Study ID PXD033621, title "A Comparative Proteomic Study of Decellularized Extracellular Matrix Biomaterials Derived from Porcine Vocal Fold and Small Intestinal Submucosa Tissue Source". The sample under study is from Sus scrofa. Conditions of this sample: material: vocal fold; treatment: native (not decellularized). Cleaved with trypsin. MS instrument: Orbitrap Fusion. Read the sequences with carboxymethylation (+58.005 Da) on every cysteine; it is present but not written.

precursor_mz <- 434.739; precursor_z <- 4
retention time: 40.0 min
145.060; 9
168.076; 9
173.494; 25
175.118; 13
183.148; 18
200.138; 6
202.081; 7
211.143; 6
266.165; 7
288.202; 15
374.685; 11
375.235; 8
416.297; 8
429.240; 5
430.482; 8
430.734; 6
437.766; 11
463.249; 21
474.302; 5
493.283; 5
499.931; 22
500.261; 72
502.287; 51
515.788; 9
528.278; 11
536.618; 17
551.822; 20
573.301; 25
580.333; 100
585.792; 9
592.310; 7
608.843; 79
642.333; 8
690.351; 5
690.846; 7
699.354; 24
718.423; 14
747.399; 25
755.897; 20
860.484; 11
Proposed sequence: not identified
Neutral mass: 1734.927 Da